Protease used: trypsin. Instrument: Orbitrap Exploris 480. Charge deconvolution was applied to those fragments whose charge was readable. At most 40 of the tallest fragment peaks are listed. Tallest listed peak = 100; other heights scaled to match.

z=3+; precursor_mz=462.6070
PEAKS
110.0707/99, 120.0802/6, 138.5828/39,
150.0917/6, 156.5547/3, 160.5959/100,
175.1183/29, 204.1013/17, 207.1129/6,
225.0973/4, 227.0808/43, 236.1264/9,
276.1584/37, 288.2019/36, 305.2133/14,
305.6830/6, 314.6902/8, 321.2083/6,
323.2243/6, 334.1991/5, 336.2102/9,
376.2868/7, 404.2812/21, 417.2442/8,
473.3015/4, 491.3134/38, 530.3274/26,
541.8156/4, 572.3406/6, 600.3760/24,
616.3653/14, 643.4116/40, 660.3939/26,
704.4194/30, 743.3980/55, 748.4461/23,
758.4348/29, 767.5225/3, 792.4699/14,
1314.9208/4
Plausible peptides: {"(+304.21)-VSHDLLELR": "99%"}
Precursor mass error: -0.5 ppm; Backbone bonds with an ion: 8 of 8; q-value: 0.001; Measured neutral mass: 1384.799 Da; Order not shown by the fragments: none
Identified fragments: 110.0707 immonium H; 175.1183 y1; 225.0973 SH internal; 288.2019 y2; 305.2133 whole tag; 305.6830 b3-18^2+; 314.6902 b3^2+; 376.2868 a1; 404.2812 b1; 417.2442 y3; 473.3015 b2-18; 491.3134 b2; 530.3274 y4; 600.3760 a3; 643.4116 y5; 743.3980 b4; 758.4348 y6